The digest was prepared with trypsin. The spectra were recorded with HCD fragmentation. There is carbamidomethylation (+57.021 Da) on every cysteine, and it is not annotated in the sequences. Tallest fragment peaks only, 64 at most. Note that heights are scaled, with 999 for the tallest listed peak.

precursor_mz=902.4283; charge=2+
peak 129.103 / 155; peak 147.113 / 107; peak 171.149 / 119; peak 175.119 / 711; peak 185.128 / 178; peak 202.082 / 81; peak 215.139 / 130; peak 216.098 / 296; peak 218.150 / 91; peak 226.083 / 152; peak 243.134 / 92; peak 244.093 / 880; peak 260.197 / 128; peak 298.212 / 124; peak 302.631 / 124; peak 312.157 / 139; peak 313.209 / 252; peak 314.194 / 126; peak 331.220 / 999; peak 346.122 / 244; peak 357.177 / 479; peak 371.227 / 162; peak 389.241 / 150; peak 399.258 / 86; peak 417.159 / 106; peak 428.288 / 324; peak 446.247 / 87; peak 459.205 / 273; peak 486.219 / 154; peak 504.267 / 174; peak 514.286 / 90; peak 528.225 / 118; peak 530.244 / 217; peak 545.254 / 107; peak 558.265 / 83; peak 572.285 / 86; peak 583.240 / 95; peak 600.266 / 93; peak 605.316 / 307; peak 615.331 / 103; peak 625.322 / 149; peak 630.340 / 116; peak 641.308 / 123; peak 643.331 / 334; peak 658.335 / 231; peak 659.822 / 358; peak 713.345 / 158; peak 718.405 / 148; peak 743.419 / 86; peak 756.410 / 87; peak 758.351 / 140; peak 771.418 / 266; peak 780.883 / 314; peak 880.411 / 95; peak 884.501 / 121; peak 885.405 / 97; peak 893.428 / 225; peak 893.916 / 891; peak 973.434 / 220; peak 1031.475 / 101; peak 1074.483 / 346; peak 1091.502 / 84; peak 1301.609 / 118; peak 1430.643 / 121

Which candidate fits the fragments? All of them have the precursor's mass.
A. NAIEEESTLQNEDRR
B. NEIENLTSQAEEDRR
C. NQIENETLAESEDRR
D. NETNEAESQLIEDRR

Which one? B, NEIENLTSQAEEDRR.

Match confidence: 0.99
Annotation: y1 (175.12), y2 (331.22), y3 (446.25), y9 (1091.50), y11²⁺ (659.82), y13²⁺ (780.88), b2 (244.09), b3 (357.18), b4 (486.22), b5 (600.27), b6 (713.35), y2-H2O (313.21), y2-NH3 (314.19), y4-NH3 (558.27), y8-NH3 (973.43), y9-NH3 (1074.48), y11-NH3 (1301.61), y12-NH3 (1430.64), b2-H2O (226.08), b5-NH3 (583.24), a2 (216.10), p-H2O²⁺ (893.43), p-NH3²⁺ (893.92), LT internal (215.14), EI internal (243.13)